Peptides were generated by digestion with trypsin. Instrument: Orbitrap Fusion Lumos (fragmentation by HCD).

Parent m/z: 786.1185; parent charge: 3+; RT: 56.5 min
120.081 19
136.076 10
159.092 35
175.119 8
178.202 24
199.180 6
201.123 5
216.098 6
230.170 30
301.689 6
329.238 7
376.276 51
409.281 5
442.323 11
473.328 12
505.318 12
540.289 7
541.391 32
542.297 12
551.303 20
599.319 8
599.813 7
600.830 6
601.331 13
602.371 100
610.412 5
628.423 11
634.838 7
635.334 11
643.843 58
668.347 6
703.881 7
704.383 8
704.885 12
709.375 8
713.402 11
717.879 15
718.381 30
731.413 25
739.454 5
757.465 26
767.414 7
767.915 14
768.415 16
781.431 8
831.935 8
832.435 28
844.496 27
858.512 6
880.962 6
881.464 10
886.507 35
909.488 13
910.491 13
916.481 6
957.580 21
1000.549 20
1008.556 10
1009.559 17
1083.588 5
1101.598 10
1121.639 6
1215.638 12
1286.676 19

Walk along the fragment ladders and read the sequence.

The precursor at m/z 786.1185 with charge 3+ has a neutral mass of 2355.334 Da.

y series (read from the C-terminus; start 19.018, water plus a proton):
y1 376.276: +357.258 = K(+229.16)
y2 505.318: +129.042 = E
y3 602.371: +97.053 = P
y4 731.413: +129.042 = E
y5 844.496: +113.083 = L/I
y6 957.580: +113.084 = L/I
Between the last y ion and the whole peptide (MH+): 1398.76 = residues not identified by this step

Stepping through the b ions from the N-terminus, beginning from a proton (1.007):
b1 329.238: +328.231 = V with the terminal +229.16
b2 442.323: +113.085 = L/I
b3 541.391: +99.068 = V
b4 628.423: +87.032 = S
b5 757.465: +129.042 = E
b6 886.507: +129.042 = E
b7 1000.549: +114.042 = N
b8 1101.598: +101.049 = T
b9 1215.638: +114.040 = N
b10 1286.676: +71.038 = A

From b 1286.676, y 957.580 and the neutral mass: 113.09 = L/I

The spectrum matches [TMT6plex]-VLVSEENTNAIIIEPEK[TMT6plex], whose calculated mass is 2355.330 Da. Telling L from I takes more than these masses.

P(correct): 99%
Marked peaks: 216.098 (internal-NT), 230.170 (whole tag), 301.689 (y3^2), 329.238 (b1), 376.276 (y1), 442.323 (b2), 505.318 (y2), 541.391 (b3), 602.371 (y3), 610.412 (b4-H2O), 628.423 (b4), 713.402 (y4-H2O), 731.413 (y4), 739.454 (b5-H2O), 757.465 (b5), 844.496 (y5), 858.512 (a6), 886.507 (b6), 957.580 (y6), 1000.549 (b7), 1083.588 (b8-H2O), 1101.598 (b8), 1215.638 (b9), 1286.676 (b10)